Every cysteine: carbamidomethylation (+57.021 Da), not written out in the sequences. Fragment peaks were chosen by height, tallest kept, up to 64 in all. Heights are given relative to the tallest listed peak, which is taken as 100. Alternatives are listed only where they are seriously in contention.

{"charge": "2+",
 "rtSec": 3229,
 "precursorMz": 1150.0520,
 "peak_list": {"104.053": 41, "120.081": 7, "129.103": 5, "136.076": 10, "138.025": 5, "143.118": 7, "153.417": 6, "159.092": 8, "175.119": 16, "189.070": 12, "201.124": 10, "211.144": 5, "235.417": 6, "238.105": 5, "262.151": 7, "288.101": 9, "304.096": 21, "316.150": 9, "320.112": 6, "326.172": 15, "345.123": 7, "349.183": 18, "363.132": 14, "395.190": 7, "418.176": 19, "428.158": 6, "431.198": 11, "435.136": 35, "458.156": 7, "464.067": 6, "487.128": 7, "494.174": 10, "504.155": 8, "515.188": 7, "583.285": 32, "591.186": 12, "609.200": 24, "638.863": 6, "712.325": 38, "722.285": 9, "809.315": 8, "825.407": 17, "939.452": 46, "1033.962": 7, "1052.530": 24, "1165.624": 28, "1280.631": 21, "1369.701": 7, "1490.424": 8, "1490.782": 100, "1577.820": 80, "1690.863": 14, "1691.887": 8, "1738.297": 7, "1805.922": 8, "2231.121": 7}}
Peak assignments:
175.119 y1 +R
262.151 y2 +S
349.183 y3 +S
583.285 y5 +SF
712.325 y6 +E
825.407 y7 +I
939.452 y8 +N
1052.530 y9 +I
1165.624 y10 +L
1280.631 y11 +D
1490.782 y13 +PI
1577.820 y14 +S
1805.922 y16 +DI
363.132 b4
494.174 b5 +M
609.200 b6 +D
722.285 b7 +I
809.315 b8 +S
288.101 b3-H2O
345.123 b4-H2O
591.186 b6-H2O
189.070 int MG
201.124 int IS
211.144 int PI
304.096 int GMD
316.150 int DIS
320.112 int MGM
326.172 int PID
435.136 int MGMD
104.053 imm(M)
120.081 imm(F)
Match: SSMGMDISPIDLINIESFSSR
Certainty: almost certain
Formula: C97H159N25O35S2
Calculated mass: 2298.0872 Da
Backbone bonds with an ion: 15 of 20
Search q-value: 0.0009
Precursor neutral mass: 2298.089 Da
Residues the ladder does not order: S1-G4, P9-I10, S17-F18

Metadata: Proteins were subjected to digestion with trypsin. What were the spectra measured on? Q Exactive HF.